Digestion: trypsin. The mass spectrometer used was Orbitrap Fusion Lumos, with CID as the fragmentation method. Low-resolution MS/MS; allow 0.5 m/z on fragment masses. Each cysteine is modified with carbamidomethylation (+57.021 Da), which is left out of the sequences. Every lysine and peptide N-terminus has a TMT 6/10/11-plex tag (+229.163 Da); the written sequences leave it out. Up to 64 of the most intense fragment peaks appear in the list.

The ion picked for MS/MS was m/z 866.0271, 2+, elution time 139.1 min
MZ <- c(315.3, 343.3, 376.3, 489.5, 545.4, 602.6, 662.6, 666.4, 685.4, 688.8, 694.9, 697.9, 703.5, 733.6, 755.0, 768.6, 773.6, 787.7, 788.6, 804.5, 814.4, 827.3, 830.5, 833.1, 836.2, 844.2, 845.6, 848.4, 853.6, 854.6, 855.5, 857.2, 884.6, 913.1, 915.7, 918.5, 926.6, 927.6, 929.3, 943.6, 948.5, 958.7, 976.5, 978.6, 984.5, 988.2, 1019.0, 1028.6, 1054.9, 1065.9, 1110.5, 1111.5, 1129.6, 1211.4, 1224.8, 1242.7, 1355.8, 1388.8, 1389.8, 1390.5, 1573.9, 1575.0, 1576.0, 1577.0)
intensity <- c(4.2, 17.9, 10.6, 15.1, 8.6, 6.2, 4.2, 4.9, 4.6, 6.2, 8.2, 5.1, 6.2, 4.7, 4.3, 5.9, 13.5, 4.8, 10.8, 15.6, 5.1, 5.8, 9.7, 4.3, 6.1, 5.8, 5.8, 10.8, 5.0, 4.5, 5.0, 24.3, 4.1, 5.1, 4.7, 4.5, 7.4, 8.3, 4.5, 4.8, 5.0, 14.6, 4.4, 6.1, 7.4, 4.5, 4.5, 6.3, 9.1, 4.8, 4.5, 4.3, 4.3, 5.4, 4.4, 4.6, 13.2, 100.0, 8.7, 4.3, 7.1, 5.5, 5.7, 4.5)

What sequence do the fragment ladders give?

The precursor ion at m/z 866.0271 carries charge 2+, so its neutral mass is 1730.040 Da.

y ladder (C-terminus first), start = water + proton (19.018):
y1 376.3: +357.3 = K(+229.16)
y2 489.5: +113.2 = L/I
y3 602.6: +113.1 = L/I
y4 703.5: +100.9 = T
y5 804.5: +101.0 = T
y 1388.8: +584.3 = an unassigned stretch
Interval from the last y ion to the full peptide (MH+): 342.2 = L/I with the terminal +229.16

b series (read from the N-terminus; start 1.007, a proton):
b1 343.3: +342.3 = L/I with the terminal +229.16
b 685.4: +342.1 = possibly R + W
b 814.4: +129.0 = E
b 927.6: +113.2 = L/I
b 1028.6: +101.0 = T
b 1129.6: +101.0 = T
b 1242.7: +113.1 = L/I
b 1355.8: +113.1 = L/I
Last b ion to MH+ minus water: 357.2 = K(+229.16)

The steps fix L{342.1}ELTTLLK, where a mass stands for residues that they leave open. Any L could be I.

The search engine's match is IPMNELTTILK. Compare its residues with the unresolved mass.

342.1: PMN, 342.136 by calculation
Peptide mass: 1730.042 Da (calculated).

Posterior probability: 0.99
Assignments:
315.3 a1
343.3 b1
376.3 y1
489.5 y2
602.6 y3
685.4 b4
694.9 y10(2+)
703.5 y4
804.5 y5
814.4 b5
857.2 precursor-H2O(2+)
927.6 b6
1028.6 b7
1129.6 b8
1224.8 b9-H2O
1242.7 b9
1355.8 b10
1388.8 y10
1389.8 y10 13C